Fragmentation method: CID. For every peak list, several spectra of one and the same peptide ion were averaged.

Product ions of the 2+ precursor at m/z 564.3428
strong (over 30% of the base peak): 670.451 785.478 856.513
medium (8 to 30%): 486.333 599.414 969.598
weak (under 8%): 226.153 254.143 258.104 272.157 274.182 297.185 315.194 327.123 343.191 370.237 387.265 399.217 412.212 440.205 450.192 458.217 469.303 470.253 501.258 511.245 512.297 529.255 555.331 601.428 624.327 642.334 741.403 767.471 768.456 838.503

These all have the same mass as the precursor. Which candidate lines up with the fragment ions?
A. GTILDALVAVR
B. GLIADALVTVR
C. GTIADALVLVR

Option C. Tally of matched b and y ions: 4 for A, 2 for B and 14 for C.

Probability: 99%
Assignments:
m/z 254.143: b3-H2O
m/z 258.104: int ADA
m/z 272.157: b3
m/z 274.182: y2
m/z 315.194: a4
m/z 343.191: b4
m/z 370.237: y3-NH3
m/z 387.265: y3
m/z 399.217: int DALV
m/z 440.205: b5-H2O
m/z 458.217: b5
m/z 469.303: y4-NH3
m/z 486.333: y4
m/z 501.258: a6
m/z 511.245: b6-H2O
m/z 529.255: b6
m/z 555.331: p-H2O²⁺
m/z 599.414: y5
m/z 624.327: b7-H2O
m/z 642.334: b7
m/z 670.451: y6
m/z 741.403: b8
m/z 767.471: y7-H2O
m/z 768.456: y7-NH3
m/z 785.478: y7
m/z 838.503: y8-H2O
m/z 856.513: y8
m/z 969.598: y9